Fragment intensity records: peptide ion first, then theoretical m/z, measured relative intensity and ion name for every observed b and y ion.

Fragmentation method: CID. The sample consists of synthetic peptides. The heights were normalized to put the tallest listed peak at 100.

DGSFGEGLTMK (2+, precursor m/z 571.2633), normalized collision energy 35
peak_mz 173.056 | rel 5 | annotation b2
peak_mz 260.088 | rel 21 | annotation b3
peak_mz 275.157 | rel 2 | annotation y5²⁺
peak_mz 278.153 | rel 7 | annotation y2
peak_mz 379.201 | rel 42 | annotation y3
peak_mz 407.156 | rel 9 | annotation b4
peak_mz 441.723 | rel 14 | annotation y8²⁺
peak_mz 464.178 | rel 5 | annotation b5
peak_mz 485.239 | rel 33 | annotation y9²⁺
peak_mz 492.285 | rel 7 | annotation y4
peak_mz 513.750 | rel 100 | annotation y10²⁺
peak_mz 549.307 | rel 58 | annotation y5
peak_mz 593.220 | rel 14 | annotation b6
peak_mz 650.242 | rel 2 | annotation b7
peak_mz 678.349 | rel 19 | annotation y6
peak_mz 735.371 | rel 98 | annotation y7
peak_mz 763.326 | rel 16 | annotation b8
peak_mz 864.373 | rel 9 | annotation b9
peak_mz 882.439 | rel 56 | annotation y8
peak_mz 969.471 | rel 7 | annotation y9
peak_mz 995.414 | rel 9 | annotation b10

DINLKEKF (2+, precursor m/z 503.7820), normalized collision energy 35
peak_mz 166.086 | rel 19 | annotation y1
peak_mz 229.118 | rel 32 | annotation b2
peak_mz 276.163 | rel 1 | annotation y4²⁺
peak_mz 294.181 | rel 15 | annotation y2
peak_mz 332.705 | rel 2 | annotation y5²⁺
peak_mz 343.161 | rel 41 | annotation b3
peak_mz 357.195 | rel 2 | annotation b6²⁺
peak_mz 389.727 | rel 72 | annotation y6²⁺
peak_mz 421.243 | rel 11 | annotation b7²⁺
peak_mz 423.224 | rel 15 | annotation y3
peak_mz 446.269 | rel 93 | annotation y7²⁺
peak_mz 456.245 | rel 21 | annotation b4
peak_mz 551.319 | rel 42 | annotation y4
peak_mz 584.340 | rel 5 | annotation b5
peak_mz 664.403 | rel 33 | annotation y5
peak_mz 713.383 | rel 25 | annotation b6
peak_mz 778.446 | rel 100 | annotation y6
peak_mz 841.478 | rel 31 | annotation b7

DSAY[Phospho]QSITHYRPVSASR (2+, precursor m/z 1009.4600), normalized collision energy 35
peak_mz 420.220 | rel 2 | annotation y4
peak_mz 536.786 | rel 2 | annotation y9²⁺
peak_mz 587.310 | rel 4 | annotation y10²⁺
peak_mz 616.341 | rel 12 | annotation y6
peak_mz 643.852 | rel 3 | annotation y11²⁺
peak_mz 687.368 | rel 5 | annotation y12²⁺
peak_mz 750.319 | rel 1 | annotation b12²⁺
peak_mz 751.397 | rel 3 | annotation y13²⁺
peak_mz 772.442 | rel 4 | annotation y7
peak_mz 872.912 | rel 1 | annotation y14²⁺
peak_mz 878.888 | rel 2 | annotation b15²⁺
peak_mz 908.431 | rel 2 | annotation y15²⁺
peak_mz 935.506 | rel 8 | annotation y8
peak_mz 946.355 | rel 3 | annotation b8
peak_mz 951.947 | rel 100 | annotation y16²⁺
peak_mz 1072.565 | rel 6 | annotation y9
peak_mz 1083.414 | rel 3 | annotation b9
peak_mz 1173.612 | rel 5 | annotation y10
peak_mz 1246.478 | rel 4 | annotation b10
peak_mz 1402.579 | rel 8 | annotation b11
peak_mz 1598.700 | rel 2 | annotation b13
peak_mz 1756.769 | rel 1 | annotation b15

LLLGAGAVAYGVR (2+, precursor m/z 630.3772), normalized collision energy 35
peak_mz 227.175 | rel 16 | annotation b2
peak_mz 274.187 | rel 7 | annotation y2
peak_mz 331.209 | rel 21 | annotation y3
peak_mz 332.692 | rel 5 | annotation y6²⁺
peak_mz 340.259 | rel 10 | annotation b3
peak_mz 368.211 | rel 2 | annotation y7²⁺
peak_mz 396.722 | rel 2 | annotation y8²⁺
peak_mz 397.281 | rel 8 | annotation b4
peak_mz 432.240 | rel 4 | annotation y9²⁺
peak_mz 460.751 | rel 3 | annotation y10²⁺
peak_mz 468.318 | rel 27 | annotation b5
peak_mz 494.272 | rel 37 | annotation y4
peak_mz 517.293 | rel 100 | annotation y11²⁺
peak_mz 525.340 | rel 12 | annotation b6
peak_mz 565.309 | rel 57 | annotation y5
peak_mz 573.835 | rel 13 | annotation y12²⁺
peak_mz 596.377 | rel 39 | annotation b7
peak_mz 664.378 | rel 48 | annotation y6
peak_mz 695.445 | rel 29 | annotation b8
peak_mz 735.415 | rel 21 | annotation y7
peak_mz 766.482 | rel 28 | annotation b9
peak_mz 792.436 | rel 77 | annotation y8
peak_mz 863.473 | rel 24 | annotation y9
peak_mz 920.495 | rel 65 | annotation y10
peak_mz 929.545 | rel 25 | annotation b10
peak_mz 986.567 | rel 7 | annotation b11
peak_mz 1033.579 | rel 38 | annotation y11
peak_mz 1085.635 | rel 14 | annotation b12
peak_mz 1146.663 | rel 1 | annotation y12

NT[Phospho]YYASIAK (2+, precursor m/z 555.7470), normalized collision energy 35
peak_mz 218.150 | rel 14 | annotation y2
peak_mz 245.155 | rel 1 | annotation y5²⁺
peak_mz 296.064 | rel 32 | annotation b2
peak_mz 326.687 | rel 1 | annotation y6²⁺
peak_mz 331.234 | rel 10 | annotation y3
peak_mz 408.219 | rel 3 | annotation y7²⁺
peak_mz 418.266 | rel 28 | annotation y4
peak_mz 459.128 | rel 17 | annotation b3
peak_mz 489.303 | rel 85 | annotation y5
peak_mz 498.726 | rel 69 | annotation y8²⁺
peak_mz 622.191 | rel 18 | annotation b4
peak_mz 652.366 | rel 100 | annotation y6
peak_mz 693.228 | rel 5 | annotation b5
peak_mz 780.260 | rel 2 | annotation b6
peak_mz 815.430 | rel 75 | annotation y7
peak_mz 893.344 | rel 3 | annotation b7
peak_mz 964.381 | rel 4 | annotation b8
peak_mz 996.444 | rel 4 | annotation y8

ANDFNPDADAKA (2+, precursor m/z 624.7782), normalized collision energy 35
peak_mz 186.087 | rel 2 | annotation b2
peak_mz 218.150 | rel 5 | annotation y2
peak_mz 289.187 | rel 8 | annotation y3
peak_mz 301.114 | rel 15 | annotation b3
peak_mz 344.169 | rel 1 | annotation y7²⁺
peak_mz 404.214 | rel 12 | annotation y4
peak_mz 448.183 | rel 11 | annotation b4
peak_mz 475.251 | rel 7 | annotation y5
peak_mz 532.238 | rel 3 | annotation y10²⁺
peak_mz 562.226 | rel 38 | annotation b5
peak_mz 580.254 | rel 6 | annotation b11²⁺
peak_mz 589.260 | rel 7 | annotation y11²⁺
peak_mz 590.278 | rel 4 | annotation y6
peak_mz 659.278 | rel 2 | annotation b6
peak_mz 687.331 | rel 100 | annotation y7
peak_mz 774.305 | rel 5 | annotation b7
peak_mz 801.374 | rel 44 | annotation y8
peak_mz 845.342 | rel 7 | annotation b8
peak_mz 948.442 | rel 18 | annotation y9
peak_mz 960.369 | rel 13 | annotation b9
peak_mz 1031.406 | rel 14 | annotation b10
peak_mz 1063.469 | rel 19 | annotation y10

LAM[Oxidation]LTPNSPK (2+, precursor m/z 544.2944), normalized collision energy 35
peak_mz 185.128 | rel 4 | annotation b2
peak_mz 244.166 | rel 10 | annotation y2
peak_mz 331.198 | rel 10 | annotation y3
peak_mz 332.164 | rel 21 | annotation b3
peak_mz 445.241 | rel 16 | annotation y4
peak_mz 452.234 | rel 100 | annotation y8²⁺
peak_mz 487.752 | rel 20 | annotation y9²⁺
peak_mz 643.341 | rel 57 | annotation y6
peak_mz 756.425 | rel 51 | annotation y7
peak_mz 757.391 | rel 12 | annotation b7
peak_mz 844.423 | rel 7 | annotation b8
peak_mz 903.460 | rel 22 | annotation y8
peak_mz 941.476 | rel 4 | annotation b9
peak_mz 974.498 | rel 2 | annotation y9

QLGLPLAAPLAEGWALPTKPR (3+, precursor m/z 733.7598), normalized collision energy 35
peak_mz 299.171 | rel 2 | annotation b3
peak_mz 412.255 | rel 3 | annotation b4
peak_mz 513.298 | rel 1 | annotation y9²⁺
peak_mz 598.367 | rel 7 | annotation y5
peak_mz 711.451 | rel 2 | annotation y6
peak_mz 718.406 | rel 2 | annotation y13²⁺
peak_mz 753.925 | rel 4 | annotation y14²⁺
peak_mz 782.488 | rel 2 | annotation y7
peak_mz 789.444 | rel 9 | annotation y15²⁺
peak_mz 845.986 | rel 2 | annotation y16²⁺
peak_mz 894.512 | rel 100 | annotation y17²⁺
peak_mz 951.054 | rel 2 | annotation y18²⁺
peak_mz 979.565 | rel 21 | annotation y19²⁺

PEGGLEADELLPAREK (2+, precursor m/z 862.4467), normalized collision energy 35
peak_mz 284.124 | rel 1 | annotation b3
peak_mz 341.146 | rel 1 | annotation b4
peak_mz 432.257 | rel 2 | annotation y3
peak_mz 454.230 | rel 7 | annotation b5
peak_mz 503.294 | rel 2 | annotation y4
peak_mz 571.314 | rel 1 | annotation y10²⁺
peak_mz 583.272 | rel 14 | annotation b6
peak_mz 600.346 | rel 100 | annotation y5
peak_mz 635.836 | rel 2 | annotation y11²⁺
peak_mz 654.309 | rel 8 | annotation b7
peak_mz 713.430 | rel 21 | annotation y6
peak_mz 720.888 | rel 3 | annotation y13²⁺
peak_mz 724.873 | rel 5 | annotation b14²⁺
peak_mz 749.399 | rel 33 | annotation y14²⁺
peak_mz 769.336 | rel 29 | annotation b8
peak_mz 789.394 | rel 6 | annotation b15²⁺
peak_mz 813.920 | rel 9 | annotation y15²⁺
peak_mz 826.515 | rel 17 | annotation y7
peak_mz 898.379 | rel 11 | annotation b9
peak_mz 955.557 | rel 33 | annotation y8
peak_mz 1011.463 | rel 11 | annotation b10
peak_mz 1070.584 | rel 17 | annotation y9
peak_mz 1124.547 | rel 31 | annotation b11
peak_mz 1141.621 | rel 25 | annotation y10
peak_mz 1221.600 | rel 1 | annotation b12
peak_mz 1270.664 | rel 15 | annotation y11
peak_mz 1292.637 | rel 1 | annotation b13
peak_mz 1383.748 | rel 2 | annotation y12
peak_mz 1440.769 | rel 2 | annotation y13
peak_mz 1448.738 | rel 3 | annotation b14
peak_mz 1497.791 | rel 6 | annotation y14
peak_mz 1577.781 | rel 3 | annotation b15